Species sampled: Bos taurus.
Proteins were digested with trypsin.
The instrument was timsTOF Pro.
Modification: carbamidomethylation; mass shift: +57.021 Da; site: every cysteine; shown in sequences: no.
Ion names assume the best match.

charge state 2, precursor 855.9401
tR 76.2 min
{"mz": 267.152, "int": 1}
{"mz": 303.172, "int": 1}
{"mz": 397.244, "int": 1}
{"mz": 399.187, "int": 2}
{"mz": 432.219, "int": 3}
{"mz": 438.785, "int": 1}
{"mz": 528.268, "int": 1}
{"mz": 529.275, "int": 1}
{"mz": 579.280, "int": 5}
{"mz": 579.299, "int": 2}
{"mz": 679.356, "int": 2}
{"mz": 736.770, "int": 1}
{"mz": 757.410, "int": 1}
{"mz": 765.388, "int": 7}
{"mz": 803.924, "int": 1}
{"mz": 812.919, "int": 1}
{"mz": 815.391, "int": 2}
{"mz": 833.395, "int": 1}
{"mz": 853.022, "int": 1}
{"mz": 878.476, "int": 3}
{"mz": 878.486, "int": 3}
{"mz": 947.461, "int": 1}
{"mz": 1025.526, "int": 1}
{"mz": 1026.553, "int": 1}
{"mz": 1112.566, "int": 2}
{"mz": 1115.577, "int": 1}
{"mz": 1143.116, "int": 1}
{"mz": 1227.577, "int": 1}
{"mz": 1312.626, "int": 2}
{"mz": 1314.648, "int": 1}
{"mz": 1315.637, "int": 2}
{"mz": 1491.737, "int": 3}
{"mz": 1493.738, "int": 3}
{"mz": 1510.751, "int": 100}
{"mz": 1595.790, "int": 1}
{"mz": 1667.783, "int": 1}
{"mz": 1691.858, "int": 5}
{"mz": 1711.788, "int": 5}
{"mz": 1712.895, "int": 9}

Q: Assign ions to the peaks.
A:
mz,ion
303.172,y2
432.219,y3
579.280,y4
765.388,y6
878.476,y7
1025.526,y8
1112.566,y9
1227.577,y10
1314.648,y11
1510.751,y13
397.244,b4
833.395,b8
1493.738,y13-17
803.924,y14-17(2+)
815.391,b8-18
399.187,PVSD internal

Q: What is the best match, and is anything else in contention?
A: SLPVSDSFLSVFEQR (secure, 99%)

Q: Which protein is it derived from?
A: Complement component C8 gamma chain (C8G, A0A3Q1MRQ2), residues 304 to 318.

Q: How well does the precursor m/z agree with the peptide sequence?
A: From the calculated m/z, 855.9385, an error of +1.9 ppm follows.

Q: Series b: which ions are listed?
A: b4 and b8.

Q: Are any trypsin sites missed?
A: The peptide contains none.